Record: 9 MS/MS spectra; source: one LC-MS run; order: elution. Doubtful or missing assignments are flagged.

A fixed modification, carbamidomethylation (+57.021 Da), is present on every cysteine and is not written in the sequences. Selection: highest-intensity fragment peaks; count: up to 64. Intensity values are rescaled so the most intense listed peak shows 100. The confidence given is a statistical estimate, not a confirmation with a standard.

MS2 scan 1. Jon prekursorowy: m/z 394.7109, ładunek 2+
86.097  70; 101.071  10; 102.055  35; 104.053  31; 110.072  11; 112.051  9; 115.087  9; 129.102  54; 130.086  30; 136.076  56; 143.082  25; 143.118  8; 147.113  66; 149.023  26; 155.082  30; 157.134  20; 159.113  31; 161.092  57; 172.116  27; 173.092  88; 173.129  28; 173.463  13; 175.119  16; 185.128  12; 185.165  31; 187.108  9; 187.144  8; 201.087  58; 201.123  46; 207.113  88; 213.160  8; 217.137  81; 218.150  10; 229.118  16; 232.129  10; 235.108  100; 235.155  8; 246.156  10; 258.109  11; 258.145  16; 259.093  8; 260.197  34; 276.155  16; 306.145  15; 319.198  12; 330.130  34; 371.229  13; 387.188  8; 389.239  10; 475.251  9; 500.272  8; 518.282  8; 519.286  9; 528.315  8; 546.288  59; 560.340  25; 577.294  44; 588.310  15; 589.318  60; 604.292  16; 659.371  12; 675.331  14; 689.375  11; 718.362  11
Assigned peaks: nothing assigned
Rank 1: unknown
Precursor neutral mass: 787.407 Da

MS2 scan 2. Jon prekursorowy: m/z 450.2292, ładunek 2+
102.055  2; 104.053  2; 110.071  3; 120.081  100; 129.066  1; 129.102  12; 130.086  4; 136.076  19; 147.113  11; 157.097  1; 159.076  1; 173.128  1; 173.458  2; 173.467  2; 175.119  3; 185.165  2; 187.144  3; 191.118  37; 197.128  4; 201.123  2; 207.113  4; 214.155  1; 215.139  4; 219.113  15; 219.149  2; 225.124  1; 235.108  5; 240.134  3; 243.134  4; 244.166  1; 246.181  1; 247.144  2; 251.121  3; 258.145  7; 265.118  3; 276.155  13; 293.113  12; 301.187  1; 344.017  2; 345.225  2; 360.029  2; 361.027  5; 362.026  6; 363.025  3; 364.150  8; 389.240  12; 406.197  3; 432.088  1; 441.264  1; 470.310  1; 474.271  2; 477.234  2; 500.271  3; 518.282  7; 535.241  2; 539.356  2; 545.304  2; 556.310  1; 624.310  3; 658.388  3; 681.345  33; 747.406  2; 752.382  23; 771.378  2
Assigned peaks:
- y1 +K, 147.113
- y2 +E, 276.155
- y3 +I, 389.240
- y4 +E, 518.282
- y5 +Y, 681.345
- y6 +A, 752.382
- b2 +FA, 219.113
- y1-H2O, 129.102
- y1-NH3, 130.086
- y2-H2O, 258.145
- y4-H2O, 500.271
- a2, 191.118
- internal AY-CO, 207.113
- internal EI-CO, 215.139
- internal EI-H2O, 225.124
- internal AY, 235.108
- internal EI, 243.134
- internal YE-CO, 265.118
- internal YE, 293.113
- internal AYE, 364.150
- internal YEI, 406.197
- internal AYEI, 477.234
- internal YEIE, 535.241
- imm. E, 102.055
- imm. F, 120.081
- imm. Y, 136.076
Rank 1: FAYEIEK
ID confidence: fairly high, 95%
Precursor neutral mass: 898.444 Da; Stretches of unproven order: none

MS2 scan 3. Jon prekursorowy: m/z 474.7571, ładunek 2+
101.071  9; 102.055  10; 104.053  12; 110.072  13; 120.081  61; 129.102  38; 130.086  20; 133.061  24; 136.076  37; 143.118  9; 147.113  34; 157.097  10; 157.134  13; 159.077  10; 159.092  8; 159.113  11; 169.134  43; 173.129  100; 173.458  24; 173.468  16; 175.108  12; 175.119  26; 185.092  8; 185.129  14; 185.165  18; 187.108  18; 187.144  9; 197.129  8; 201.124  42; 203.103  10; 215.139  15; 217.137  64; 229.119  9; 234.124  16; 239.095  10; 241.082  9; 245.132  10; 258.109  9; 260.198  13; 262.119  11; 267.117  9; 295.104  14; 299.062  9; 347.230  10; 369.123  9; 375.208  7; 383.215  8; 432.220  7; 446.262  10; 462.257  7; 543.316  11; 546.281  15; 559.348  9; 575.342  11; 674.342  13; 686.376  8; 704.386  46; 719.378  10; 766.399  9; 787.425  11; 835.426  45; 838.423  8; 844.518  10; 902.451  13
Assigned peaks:
- y1 +K, 147.113
- y2 +I, 260.198
- y3 +S, 347.230
- y4 +D, 462.257
- y5 +L, 575.342
- y6 +E, 704.386
- y7 +M, 835.426
- b2 +IM, 245.132
- y1-H2O, 129.102
- y1-NH3, 130.086
- y6-H2O, 686.376
- a2, 217.137
- imm. E, 102.055
- imm. M, 104.053
Rank 1: IMELDSIK
ID confidence: high, 98%
Precursor neutral mass: 947.500 Da; Stretches of unproven order: none

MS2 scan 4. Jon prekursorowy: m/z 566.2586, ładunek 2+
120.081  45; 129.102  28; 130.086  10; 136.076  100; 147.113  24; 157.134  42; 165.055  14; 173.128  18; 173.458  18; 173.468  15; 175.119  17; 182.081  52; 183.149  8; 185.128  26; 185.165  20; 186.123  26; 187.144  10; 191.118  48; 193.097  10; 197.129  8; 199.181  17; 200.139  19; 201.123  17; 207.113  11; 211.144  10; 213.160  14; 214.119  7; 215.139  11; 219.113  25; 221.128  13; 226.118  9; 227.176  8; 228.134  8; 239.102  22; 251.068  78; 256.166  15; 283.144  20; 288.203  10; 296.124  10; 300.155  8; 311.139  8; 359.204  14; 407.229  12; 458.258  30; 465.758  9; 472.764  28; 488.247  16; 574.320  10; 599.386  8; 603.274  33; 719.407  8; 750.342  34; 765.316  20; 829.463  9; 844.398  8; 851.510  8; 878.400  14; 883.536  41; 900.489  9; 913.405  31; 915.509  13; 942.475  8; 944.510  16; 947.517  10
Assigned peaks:
- y1 +R, 175.119
- y3 +PS, 359.204
- y4 +E, 488.247
- y5 +D, 603.274
- y6 +F, 750.342
- a2, 207.113
- imm. F, 120.081
- imm. Y, 136.076
Rank 1: AYFFDEPSR
ID confidence: low, 60%
Next best: AFYFDEPSR, very low, 25%
Two adjacent residues could be the other way round.
Precursor neutral mass: 1130.503 Da

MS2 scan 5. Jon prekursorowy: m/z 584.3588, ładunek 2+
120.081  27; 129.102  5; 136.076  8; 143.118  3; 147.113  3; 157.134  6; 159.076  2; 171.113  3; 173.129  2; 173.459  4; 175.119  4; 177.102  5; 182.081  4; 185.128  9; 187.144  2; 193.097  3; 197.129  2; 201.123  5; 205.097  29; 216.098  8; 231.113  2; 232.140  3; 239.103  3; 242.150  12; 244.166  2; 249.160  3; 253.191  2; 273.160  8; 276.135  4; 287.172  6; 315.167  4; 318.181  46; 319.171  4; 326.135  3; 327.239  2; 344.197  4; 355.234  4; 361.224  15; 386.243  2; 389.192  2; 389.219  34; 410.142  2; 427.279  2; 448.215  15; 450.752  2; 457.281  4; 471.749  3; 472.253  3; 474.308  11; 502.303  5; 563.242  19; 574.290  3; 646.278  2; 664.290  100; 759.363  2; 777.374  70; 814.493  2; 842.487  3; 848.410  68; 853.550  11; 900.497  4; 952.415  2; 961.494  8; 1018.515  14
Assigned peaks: nothing assigned
Rank 1: no reliable match
Precursor neutral mass: 1166.703 Da

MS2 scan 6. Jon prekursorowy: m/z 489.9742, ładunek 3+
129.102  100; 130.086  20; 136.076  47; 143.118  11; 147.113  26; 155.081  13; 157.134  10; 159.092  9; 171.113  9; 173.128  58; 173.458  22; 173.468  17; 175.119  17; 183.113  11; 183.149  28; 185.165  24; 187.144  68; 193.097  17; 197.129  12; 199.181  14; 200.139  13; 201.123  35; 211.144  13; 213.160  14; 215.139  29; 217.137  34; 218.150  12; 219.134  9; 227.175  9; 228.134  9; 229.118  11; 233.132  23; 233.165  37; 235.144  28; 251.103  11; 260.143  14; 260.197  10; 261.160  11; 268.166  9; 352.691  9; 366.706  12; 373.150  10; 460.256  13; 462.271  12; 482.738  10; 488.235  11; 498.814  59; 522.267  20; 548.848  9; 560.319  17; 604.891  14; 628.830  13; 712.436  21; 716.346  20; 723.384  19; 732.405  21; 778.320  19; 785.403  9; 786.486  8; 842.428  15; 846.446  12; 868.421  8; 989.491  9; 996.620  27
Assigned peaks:
- y1 +K, 147.113
- y2 +L, 260.197
- y7, 786.486
- y9 +PL, 996.620
- y9++, 498.814
- y11++ +LV, 604.891
- b2 +MK, 260.143
- y1-H2O, 129.102
- y1-NH3, 130.086
- y6-NH3, 712.436
Rank 1: MKLVPLGDRVVLK
ID confidence: low, 40%
Next best: MKLVPLGDRVVIK, low, 40%
The sequence fits with Ile and with Leu.
Precursor neutral mass: 1466.901 Da

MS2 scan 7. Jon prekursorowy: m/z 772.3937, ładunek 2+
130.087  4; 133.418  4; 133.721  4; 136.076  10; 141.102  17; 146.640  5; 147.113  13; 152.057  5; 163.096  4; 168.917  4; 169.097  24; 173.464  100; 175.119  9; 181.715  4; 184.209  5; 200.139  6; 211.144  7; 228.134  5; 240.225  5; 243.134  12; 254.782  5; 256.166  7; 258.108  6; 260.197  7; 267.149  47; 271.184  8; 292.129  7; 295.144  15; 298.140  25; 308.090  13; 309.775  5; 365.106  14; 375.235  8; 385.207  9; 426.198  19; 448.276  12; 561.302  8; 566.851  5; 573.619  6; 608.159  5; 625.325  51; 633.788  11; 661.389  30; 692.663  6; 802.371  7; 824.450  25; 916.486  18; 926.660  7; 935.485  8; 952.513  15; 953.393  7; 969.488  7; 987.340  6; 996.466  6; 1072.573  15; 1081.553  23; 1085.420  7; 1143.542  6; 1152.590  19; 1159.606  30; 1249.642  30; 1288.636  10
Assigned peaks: nothing assigned
Rank 1: none found
Precursor neutral mass: 1542.773 Da
Some peaks fit a peptide that may have been co-isolated: AALESGVNQLADTVR (2+, m/z 772.41): y1 175.119, b3 256.166, y3 375.235, b4 385.207, y5 561.302, y8 916.486, y10 1072.573, y11 1159.606

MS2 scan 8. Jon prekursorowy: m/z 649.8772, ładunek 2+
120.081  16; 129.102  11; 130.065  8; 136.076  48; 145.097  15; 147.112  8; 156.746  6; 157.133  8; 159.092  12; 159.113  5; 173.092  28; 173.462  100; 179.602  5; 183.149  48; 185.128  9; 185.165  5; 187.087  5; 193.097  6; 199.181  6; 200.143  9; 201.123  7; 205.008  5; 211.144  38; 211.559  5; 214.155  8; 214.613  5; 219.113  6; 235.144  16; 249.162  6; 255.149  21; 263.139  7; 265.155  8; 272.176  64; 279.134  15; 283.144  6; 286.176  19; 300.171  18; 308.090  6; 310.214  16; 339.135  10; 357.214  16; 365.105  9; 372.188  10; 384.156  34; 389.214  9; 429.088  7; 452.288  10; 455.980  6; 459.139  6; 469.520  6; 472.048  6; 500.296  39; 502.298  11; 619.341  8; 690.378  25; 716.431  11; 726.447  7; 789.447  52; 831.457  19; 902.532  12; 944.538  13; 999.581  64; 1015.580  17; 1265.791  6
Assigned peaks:
- y1 +K, 147.112
- y6, 619.341
- y7 +A, 690.378
- y8 +V, 789.447
- y9 +I, 902.532
- y10 +P, 999.581
- y10++, 500.296
- b2 +WL, 300.171
- y1-H2O, 129.102
- a2, 272.176
- internal PIV, 310.214
- internal PIVAA, 452.288
- imm. W, 159.092
Rank 1: WLPIVAASQSVK
ID confidence: fairly high, 95%
Precursor neutral mass: 1297.740 Da; Stretches of unproven order: W1-L2, A7-V11

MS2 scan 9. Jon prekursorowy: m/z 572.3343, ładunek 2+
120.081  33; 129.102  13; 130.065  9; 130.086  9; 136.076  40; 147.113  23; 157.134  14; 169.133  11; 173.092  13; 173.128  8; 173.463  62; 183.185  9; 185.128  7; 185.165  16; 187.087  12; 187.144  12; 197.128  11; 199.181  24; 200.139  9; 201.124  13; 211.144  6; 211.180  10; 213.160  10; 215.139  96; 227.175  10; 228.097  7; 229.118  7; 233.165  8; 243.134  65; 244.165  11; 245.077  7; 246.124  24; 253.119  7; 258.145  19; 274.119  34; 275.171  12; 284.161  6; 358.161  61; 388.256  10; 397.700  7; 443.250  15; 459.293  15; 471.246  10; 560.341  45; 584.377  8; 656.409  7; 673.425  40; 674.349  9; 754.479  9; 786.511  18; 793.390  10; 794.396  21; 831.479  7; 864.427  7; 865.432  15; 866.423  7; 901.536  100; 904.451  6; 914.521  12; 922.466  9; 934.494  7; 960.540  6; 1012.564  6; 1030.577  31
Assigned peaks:
- y1 +K, 147.113
- y2 +Q, 275.171
- y3 +I, 388.256
- y6 +ATL, 673.425
- y7 +L, 786.511
- y8 +D, 901.536
- y9 +E, 1030.577
- b2 +LE, 243.134
- b3 +D, 358.161
- b4 +L, 471.246
- y1-H2O, 129.102
- y1-NH3, 130.086
- y2-NH3, 258.145
- y5-H2O, 584.377
- y9-H2O, 1012.564
- a2, 215.139
- a4, 443.250
- internal LA-CO, 157.134
- internal AT, 173.092
- internal LA, 185.128
- internal LI-CO, 199.181
- internal DL-CO, 201.124
- internal LI, 227.175
- internal DL, 229.118
- internal ED, 245.077
Rank 1: LEDLATLIQK
ID confidence: fairly high, 95%
Precursor neutral mass: 1142.654 Da; Stretches of unproven order: A5-L7

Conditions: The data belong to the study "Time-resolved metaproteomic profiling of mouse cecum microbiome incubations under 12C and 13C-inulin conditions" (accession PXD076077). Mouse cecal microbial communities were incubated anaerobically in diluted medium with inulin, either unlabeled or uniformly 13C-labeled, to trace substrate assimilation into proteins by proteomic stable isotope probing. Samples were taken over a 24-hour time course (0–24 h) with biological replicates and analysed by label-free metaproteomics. The enzyme used for digestion was trypsin. The mass spectrometer used was Orbitrap Fusion, with HCD as the fragmentation method.